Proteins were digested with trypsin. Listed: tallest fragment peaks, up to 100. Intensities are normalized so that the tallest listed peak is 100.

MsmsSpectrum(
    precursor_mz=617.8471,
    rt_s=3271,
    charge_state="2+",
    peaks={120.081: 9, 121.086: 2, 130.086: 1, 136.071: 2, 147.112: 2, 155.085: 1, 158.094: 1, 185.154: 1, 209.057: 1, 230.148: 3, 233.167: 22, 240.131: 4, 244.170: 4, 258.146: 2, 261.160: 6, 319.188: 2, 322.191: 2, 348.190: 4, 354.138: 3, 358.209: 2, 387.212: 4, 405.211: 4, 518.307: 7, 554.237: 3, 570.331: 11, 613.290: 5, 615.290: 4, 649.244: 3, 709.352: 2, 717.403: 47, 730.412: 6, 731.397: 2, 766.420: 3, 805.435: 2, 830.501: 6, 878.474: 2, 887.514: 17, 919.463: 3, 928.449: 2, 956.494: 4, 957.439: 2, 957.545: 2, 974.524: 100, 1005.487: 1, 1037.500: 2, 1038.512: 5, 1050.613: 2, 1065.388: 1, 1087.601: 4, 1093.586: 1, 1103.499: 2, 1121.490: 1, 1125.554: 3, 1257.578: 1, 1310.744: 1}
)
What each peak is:
  147.112 y1
  261.160 y2
  405.211 y4
  731.397 y7
  878.474 y8
  830.501 b7
  974.524 b9
  130.086 y1-NH3
  348.190 internal TVF
  120.081 immonium F
  121.086 immonium F isotope
What it could be:
1. RTVFLVNSGNK	85%
PTMs: none; Theoretical neutral mass: 1233.6830 Da; Precursor error: -2.7 ppm; Explained intensity: 41%; Backbone bonds with an ion: 5 of 10; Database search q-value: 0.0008